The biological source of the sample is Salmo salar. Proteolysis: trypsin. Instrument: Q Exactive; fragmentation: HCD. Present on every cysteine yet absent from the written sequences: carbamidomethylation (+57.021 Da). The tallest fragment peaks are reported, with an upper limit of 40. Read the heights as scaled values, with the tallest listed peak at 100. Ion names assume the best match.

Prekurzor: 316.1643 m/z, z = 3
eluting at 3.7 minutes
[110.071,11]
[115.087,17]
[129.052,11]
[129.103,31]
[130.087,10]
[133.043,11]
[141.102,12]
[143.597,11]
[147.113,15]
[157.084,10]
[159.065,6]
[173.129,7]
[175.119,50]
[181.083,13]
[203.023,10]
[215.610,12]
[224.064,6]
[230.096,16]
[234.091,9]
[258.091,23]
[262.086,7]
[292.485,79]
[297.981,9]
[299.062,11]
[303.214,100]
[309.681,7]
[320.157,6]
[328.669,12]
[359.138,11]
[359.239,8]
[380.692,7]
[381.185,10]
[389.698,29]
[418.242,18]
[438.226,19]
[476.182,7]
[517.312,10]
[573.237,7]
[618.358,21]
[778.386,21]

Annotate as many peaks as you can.
175.119 [y1 +R], 303.214 [y2 +K], 418.242 [y3 +D], 517.312 [y4 +V], 618.358 [y5 +T], 309.681 [y5 2+], 778.386 [y6 +C], 389.698 [y6 2+], 438.226 [y7 2+ +P], 292.485 [y7 3+], 143.597 [y2-NH3 2+], 380.692 [y6-H2O 2+], 381.185 [y6-NH3 2+], 141.102 [a2], 230.096 [internal PC-CO], 234.091 [internal CT-CO], 258.091 [internal PC], 262.086 [internal CT], 359.138 [internal PCT], 476.182 [internal CTVD], 573.237 [internal PCTVD], 133.043 [C(cam) immonium]

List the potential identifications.
APCTVDKR
Certainty: high